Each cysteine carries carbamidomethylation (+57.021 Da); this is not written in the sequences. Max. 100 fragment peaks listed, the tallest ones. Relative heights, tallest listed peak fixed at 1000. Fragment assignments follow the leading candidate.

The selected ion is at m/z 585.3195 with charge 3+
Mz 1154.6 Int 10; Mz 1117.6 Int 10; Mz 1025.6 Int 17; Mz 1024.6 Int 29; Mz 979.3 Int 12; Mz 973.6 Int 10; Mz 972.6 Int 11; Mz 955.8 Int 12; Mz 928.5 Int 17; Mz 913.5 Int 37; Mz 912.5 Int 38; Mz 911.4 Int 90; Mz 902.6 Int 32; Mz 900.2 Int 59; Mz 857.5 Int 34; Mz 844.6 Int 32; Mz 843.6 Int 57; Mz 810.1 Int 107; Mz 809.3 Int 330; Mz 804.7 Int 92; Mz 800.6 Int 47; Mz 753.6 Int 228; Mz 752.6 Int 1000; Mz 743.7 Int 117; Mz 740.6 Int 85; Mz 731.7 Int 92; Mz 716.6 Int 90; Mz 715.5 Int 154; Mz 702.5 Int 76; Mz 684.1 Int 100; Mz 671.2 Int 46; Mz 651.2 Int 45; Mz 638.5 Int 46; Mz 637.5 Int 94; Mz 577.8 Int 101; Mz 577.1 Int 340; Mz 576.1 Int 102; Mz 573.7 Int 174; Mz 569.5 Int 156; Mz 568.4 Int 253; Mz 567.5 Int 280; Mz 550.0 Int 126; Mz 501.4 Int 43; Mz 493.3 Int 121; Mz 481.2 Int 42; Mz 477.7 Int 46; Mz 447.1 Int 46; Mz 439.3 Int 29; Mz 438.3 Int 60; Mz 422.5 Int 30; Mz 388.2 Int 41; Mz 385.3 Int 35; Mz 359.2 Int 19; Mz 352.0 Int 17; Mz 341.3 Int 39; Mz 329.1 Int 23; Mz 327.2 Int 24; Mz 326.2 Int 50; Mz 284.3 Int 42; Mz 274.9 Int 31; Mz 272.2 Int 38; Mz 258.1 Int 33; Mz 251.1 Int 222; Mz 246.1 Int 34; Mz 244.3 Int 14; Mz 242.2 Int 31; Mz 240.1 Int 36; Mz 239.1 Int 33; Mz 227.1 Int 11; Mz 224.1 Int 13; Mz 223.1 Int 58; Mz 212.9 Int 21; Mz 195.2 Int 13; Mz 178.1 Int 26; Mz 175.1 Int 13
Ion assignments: 388.2 (y3 +LQK), 501.4 (y4 +L), 715.5 (y6 +DV), 843.6 (y7 +K), 422.5 (y7++), 637.5 (y11++), 752.6 (y13++ +TE), 809.3 (y14++ +L), 251.1 (b2 +HL), 481.2 (b4 +TE), 911.4 (b8), 1154.6 (b10 +KD), 577.8 (b10++), 684.1 (b12++ +VL), 740.6 (b13++ +L), 804.7 (b14++ +Q), 258.1 (y2-NH3), 731.7 (b13-H2O++), 223.1 (a2), 716.6 (y6 isotope), 844.6 (y7 isotope), 912.5 (b8 isotope)
Sequence: HLTESTNQKDVLLQK 99%
Modified residues: none
Share of listed intensity explained: 46%
Protein match: CDK5 regulatory subunit-associated protein 2 (CDK5RAP2, Q96SN8)
Protein positions: 481-495
Taxon: Homo sapiens
Residues the ladder does not order: T3-E4, S5-Q8

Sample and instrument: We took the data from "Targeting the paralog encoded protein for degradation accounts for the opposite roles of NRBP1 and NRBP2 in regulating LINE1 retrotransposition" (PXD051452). Source species: Homo sapiens. Sample details: strain: MCF-7; material: cells; extract: immunoprecipitate, in-gel trypsin digest. The proteins had been digested by trypsin. Fragment tolerance: 0.5 m/z.